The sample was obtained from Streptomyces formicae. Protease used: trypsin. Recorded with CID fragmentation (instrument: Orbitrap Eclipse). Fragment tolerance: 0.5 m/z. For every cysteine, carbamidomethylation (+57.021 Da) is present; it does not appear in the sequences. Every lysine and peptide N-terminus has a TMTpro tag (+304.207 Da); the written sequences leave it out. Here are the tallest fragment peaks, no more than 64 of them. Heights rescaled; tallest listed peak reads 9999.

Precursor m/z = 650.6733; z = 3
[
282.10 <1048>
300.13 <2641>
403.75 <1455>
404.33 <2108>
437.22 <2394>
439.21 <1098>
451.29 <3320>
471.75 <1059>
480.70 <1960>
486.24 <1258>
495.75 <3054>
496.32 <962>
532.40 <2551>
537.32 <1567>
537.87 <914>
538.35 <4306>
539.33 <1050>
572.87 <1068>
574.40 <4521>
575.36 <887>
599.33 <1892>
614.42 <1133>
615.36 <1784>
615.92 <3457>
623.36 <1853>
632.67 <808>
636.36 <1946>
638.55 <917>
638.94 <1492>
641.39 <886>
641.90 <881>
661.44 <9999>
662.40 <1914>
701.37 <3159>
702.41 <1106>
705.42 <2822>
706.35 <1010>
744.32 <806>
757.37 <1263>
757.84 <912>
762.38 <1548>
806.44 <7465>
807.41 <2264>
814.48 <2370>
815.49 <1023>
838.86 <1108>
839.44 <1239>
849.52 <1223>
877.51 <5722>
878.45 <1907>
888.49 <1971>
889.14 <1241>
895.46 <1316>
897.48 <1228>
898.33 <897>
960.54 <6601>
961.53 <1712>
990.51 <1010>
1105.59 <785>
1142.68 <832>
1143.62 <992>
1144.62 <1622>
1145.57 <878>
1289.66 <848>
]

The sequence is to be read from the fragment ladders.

Precursor record: m/z 650.6733 | charge 3+ | neutral mass 1948.998 Da.

y series, read from the C-terminus, beginning at water plus a proton (19.018):
y ion 437.22: +418.20 = a stretch of undetermined residues
y ion 574.40: +137.18 = H
y ion 705.42: +131.02 = M
y ion 806.44: +101.02 = T
y ion 877.51: +71.07 = A
y ion 990.51: +113.00 = L/I
y ion 1105.59: +115.08 = D
y ion 1289.66: +184.07 = a gap, perhaps A + L/I, or P + S
Intact peptide (MH+) less the final y ion: 660.35 = a stretch of undetermined residues

b ladder, starting at 1.007 for a proton, read from the N-terminus:
b1 404.33: +403.32 = V with the terminal +304.21
b2 532.40: +128.07 = Q
b3 661.44: +129.04 = E
b ion 960.54: +299.10 = a gap, perhaps L/I + W
b ion 1144.62: +184.08 = a gap, perhaps A + L/I, or P + S

That gives VQE[184.07]DLATMH[418.20]; these steps do not settle the rest. I and L are not distinguished.

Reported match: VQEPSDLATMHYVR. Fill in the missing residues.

PS weighs 184.085, for the gap of 184.07.
YVR weighs 418.233, for the gap of 418.20.
The peptide's calculated mass is 1949.000 Da.

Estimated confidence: 0.99
Marked peaks: 661.44 b3; 806.44 y6; 960.54 b6; 877.51 y7; 574.40 y4; 495.75 y8++; 705.42 y5; 532.40 b2; 437.22 y3; 807.41 y6 isotope; 404.33 b1; 888.49 b13++; 662.40 b3 isotope; 878.45 y7 isotope; 623.36 b9++; 961.53 b6 isotope; 1144.62 b8; 537.32 b7++; 403.75 y6++; 757.37 b11++; 614.42 b9-H2O++; 439.21 y7++; 572.87 b8++; 706.35 y5 isotope; 990.51 y8; 575.36 y4 isotope; 1145.57 b8 isotope; 1289.66 y11; 1105.59 y9